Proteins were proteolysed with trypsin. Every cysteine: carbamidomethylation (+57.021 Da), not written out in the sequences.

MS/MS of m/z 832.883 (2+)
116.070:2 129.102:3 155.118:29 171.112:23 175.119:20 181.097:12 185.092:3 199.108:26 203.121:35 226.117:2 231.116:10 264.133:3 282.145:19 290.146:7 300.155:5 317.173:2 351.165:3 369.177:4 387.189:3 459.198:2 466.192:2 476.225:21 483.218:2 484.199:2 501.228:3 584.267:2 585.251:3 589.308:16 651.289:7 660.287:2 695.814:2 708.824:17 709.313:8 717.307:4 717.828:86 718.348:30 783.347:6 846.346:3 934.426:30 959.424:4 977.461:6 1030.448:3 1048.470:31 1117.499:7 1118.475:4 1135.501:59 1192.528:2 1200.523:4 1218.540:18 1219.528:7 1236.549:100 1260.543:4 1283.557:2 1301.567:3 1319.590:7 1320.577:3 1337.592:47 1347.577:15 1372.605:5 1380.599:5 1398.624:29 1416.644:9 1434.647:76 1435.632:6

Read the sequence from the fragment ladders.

The precursor ion (m/z 832.883, charge 2+) has a neutral mass of 1663.751 Da.

Start at 19.018 (water plus a proton) and follow the y series from the C-terminus:
y1 175.119: +156.101 = R
y2 290.146: +115.027 = D
y3 476.225: +186.079 = W
y4 589.308: +113.083 = L/I
y5 718.348: +129.040 = E
y7 934.426: +216.078 = a gap consistent with D + T, or E + S
y8 1048.470: +114.044 = N
y9 1135.501: +87.031 = S
y10 1236.549: +101.048 = T
y11 1337.592: +101.043 = T
y12 1434.647: +97.055 = P
Gap between the last y ion and the whole peptide (MH+): 230.11 = a gap consistent with M + V

So far the sequence reads [gap 230.11]PTTSN[gap 216.078]ELWDR, with masses in place of the unread parts. Leu and Ile weigh the same, so both are written L.

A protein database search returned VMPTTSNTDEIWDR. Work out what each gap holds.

VM weighs 230.109, for the gap of 230.11.
TD weighs 216.075, for the gap of 216.078.
Total: 1663.751 Da calculated, 1663.751 Da from the precursor.

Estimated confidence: very high
Peak labels: 175.119 is y1, 290.146 is y2, 476.225 is y3, 589.308 is y4, 718.348 is y5, 934.426 is y7, 1048.470 is y8, 1135.501 is y9, 1236.549 is y10, 1337.592 is y11, 1434.647 is y12, 717.828 is y12²⁺, 783.347 is y13²⁺, 231.116 is b2, 459.198 is y3-NH3, 1117.499 is y9-H2O, 1118.475 is y9-NH3, 1218.540 is y10-H2O, 1219.528 is y10-NH3, 1319.590 is y11-H2O, 1320.577 is y11-NH3, 1416.644 is y12-H2O, 708.824 is y12-H2O²⁺, 709.313 is y12-NH3²⁺, 203.121 is a2, 171.112 is int(PT-CO), 181.097 is int(PT-H2O), 199.108 is int(PT), 282.145 is int(PTT-H2O), 300.155 is int(PTT), 387.189 is int(PTTS), 501.228 is int(PTTSN)